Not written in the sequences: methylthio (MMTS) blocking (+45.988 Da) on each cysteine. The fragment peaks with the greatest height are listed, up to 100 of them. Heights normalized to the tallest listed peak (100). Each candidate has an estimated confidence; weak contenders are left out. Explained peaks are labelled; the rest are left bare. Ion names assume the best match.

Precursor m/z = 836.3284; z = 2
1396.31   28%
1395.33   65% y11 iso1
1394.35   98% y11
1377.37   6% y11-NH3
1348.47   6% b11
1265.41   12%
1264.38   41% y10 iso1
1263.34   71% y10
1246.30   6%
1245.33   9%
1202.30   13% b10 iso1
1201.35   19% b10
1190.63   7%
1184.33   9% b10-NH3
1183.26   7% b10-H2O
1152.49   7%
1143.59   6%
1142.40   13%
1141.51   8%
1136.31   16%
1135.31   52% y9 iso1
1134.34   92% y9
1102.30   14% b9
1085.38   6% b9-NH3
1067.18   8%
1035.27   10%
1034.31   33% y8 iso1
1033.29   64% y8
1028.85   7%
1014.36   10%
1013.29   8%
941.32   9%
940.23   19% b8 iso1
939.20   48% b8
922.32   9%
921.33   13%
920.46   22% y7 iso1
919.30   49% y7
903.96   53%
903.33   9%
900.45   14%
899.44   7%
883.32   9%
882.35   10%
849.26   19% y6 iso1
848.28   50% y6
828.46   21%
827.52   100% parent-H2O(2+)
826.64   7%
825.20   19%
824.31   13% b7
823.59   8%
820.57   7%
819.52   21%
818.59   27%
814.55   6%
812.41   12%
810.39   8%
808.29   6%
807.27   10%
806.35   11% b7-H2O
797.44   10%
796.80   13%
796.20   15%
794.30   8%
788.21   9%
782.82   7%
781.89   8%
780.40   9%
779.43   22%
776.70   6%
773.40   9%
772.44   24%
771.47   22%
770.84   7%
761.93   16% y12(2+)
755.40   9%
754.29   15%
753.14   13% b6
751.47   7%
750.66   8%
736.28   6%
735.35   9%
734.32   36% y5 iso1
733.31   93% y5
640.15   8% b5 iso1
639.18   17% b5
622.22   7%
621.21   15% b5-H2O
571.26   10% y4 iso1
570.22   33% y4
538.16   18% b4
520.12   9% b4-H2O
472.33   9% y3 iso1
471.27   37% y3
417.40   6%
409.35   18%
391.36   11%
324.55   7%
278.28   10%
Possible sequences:
* CKMETNADYVFCR 99%
Mods: only the fixed ones
Explained intensity: 63%
Bond coverage: 11 of 12
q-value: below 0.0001
From protein: Uncharacterized protein (BEMITA_LOCUS3107, A0A9P0F0W8)
Order taken from the database: C12-R13

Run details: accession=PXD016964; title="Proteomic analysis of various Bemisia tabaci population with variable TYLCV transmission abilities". The material is from Bemisia tabaci. The proteins were cleaved with trypsin. Instrument of acquisition: LTQ Orbitrap Velos. Expect fragment mass errors of up to 0.5 m/z.